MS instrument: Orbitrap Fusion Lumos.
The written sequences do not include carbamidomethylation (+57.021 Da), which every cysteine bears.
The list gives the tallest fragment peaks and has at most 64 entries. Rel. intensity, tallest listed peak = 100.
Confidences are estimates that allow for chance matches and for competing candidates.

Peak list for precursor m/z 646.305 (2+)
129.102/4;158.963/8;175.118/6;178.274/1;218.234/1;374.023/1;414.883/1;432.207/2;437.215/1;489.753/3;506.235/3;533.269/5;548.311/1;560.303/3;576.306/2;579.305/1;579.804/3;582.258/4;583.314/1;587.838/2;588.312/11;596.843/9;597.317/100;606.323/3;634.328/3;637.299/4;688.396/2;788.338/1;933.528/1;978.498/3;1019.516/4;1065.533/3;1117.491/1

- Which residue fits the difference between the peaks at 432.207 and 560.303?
  The separation is 128.096, consistent with lysine (K) at residue mass 128.095.

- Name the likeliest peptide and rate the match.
    KSSEKKS[Phospho]FDR | very strong, 99%

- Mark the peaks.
  175.118	y1
437.215	y3
582.258	y9²⁺
432.207	b4
560.303	b5
688.396	b6
1117.491	b9
506.235	y4-H3PO4
634.328	y5-H3PO4
978.498	y8-H3PO4
489.753	y8-H3PO4²⁺
1065.533	y9-H3PO4
533.269	y9-H3PO4²⁺
1019.516	b9-H3PO4
597.317	prec-H3PO4²⁺
637.299	prec-H2O²⁺

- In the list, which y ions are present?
  y1, y3 and y9.

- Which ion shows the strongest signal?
  The identity of the m/z 597.317 peak is prec-H3PO4²⁺: the whole peptide after loss of phosphoric acid.

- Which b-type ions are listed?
  b4, b5, b6 and b9.